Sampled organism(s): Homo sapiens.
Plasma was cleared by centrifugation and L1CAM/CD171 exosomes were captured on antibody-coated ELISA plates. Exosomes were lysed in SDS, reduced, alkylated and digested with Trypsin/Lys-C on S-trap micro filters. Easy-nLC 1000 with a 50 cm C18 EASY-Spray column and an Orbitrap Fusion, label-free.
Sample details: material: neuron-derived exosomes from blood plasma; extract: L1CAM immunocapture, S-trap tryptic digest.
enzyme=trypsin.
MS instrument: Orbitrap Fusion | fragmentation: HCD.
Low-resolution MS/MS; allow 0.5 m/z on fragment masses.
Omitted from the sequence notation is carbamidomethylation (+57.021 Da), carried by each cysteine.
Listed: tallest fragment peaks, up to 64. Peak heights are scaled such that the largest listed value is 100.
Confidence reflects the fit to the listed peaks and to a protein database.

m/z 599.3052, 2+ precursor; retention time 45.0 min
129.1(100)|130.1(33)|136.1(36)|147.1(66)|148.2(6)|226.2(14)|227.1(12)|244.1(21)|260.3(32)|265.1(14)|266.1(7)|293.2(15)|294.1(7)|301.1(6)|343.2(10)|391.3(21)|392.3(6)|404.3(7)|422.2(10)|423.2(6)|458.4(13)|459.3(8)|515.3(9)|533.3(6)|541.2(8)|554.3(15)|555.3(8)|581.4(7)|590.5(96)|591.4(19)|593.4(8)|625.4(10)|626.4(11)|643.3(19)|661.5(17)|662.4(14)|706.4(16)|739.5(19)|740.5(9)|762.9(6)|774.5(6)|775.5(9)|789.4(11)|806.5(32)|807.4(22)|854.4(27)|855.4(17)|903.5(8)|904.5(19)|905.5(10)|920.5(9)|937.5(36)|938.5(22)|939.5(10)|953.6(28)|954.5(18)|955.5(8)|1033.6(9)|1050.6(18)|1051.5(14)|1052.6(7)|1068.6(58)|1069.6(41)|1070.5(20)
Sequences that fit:
1. KDM[Oxidation]RNNYLK - 95%
Modifications: oxidation on M3 | Calculated mass: 1196.5972 Da | Error: -1.1 ppm | Protein's organism: Homo sapiens | Neutral mass: 1196.596 Da
Peak annotations:
m/z 129.1: y1-H2O
m/z 590.5: precursor-H2O++
m/z 147.1: y1
m/z 1069.6: y8
m/z 937.5: y7-NH3
m/z 136.1: imm Y
m/z 260.3: y2
m/z 244.1: b2
m/z 391.3: b3
m/z 1070.5: y8 iso1
m/z 643.3: b5-H2O
m/z 954.5: y7
m/z 661.5: b5
m/z 226.2: b2-H2O
m/z 1033.6: b8-H2O
m/z 775.5: b6
m/z 920.5: b7-H2O
m/z 955.5: y7 iso1
m/z 404.3: y6++
m/z 392.3: b3 iso1